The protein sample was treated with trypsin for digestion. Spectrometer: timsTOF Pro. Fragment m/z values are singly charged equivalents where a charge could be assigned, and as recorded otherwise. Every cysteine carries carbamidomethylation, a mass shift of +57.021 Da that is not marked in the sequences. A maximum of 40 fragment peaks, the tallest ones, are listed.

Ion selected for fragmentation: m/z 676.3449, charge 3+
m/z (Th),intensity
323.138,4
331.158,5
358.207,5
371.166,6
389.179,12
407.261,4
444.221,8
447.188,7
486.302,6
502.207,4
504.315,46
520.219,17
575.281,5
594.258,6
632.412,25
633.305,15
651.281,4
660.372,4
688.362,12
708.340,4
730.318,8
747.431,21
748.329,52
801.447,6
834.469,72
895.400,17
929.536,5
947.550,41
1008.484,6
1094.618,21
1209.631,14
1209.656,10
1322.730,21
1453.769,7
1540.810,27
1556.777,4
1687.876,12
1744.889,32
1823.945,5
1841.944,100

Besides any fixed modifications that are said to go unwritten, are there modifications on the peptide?
None to report.

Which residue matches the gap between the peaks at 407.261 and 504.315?
Spacing 97.054 -> proline (P), residue mass 97.053.

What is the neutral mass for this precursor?
First m/z − 1.00728, then × 3: 2026.013 Da.

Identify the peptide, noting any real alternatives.
ANPGFSMLDFLSDKPFIK
ID confidence: 99%
Other possibilities: none found

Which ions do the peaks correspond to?
323.14,b4-NH3
331.16,int SDK
389.18,int PGFS
407.26,y3
447.19,int SMLD
486.30,y4-H2O
504.32,y4
520.22,int PGFSM
632.41,y5
633.31,int PGFSML
747.43,y6
834.47,y7
929.54,y8-H2O
947.55,y8
1094.62,y9
1209.66,y10
1322.73,y11
1453.77,y12
1540.81,y13
1687.88,y14
1744.89,y15
1823.95,y16-H2O
1841.94,y16

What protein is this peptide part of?
Adipocyte plasma membrane-associated protein (Apmap, Q9D7N9), residues 324 to 341.

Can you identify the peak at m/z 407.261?
Peak at m/z 407.261, assigned y3: the last 3 residues (FIK), charge 1+.

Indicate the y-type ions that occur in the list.
y3, y4, y5, y6, y7, y8, y9, y10, y11, y12, y13, y14, y15 and y16.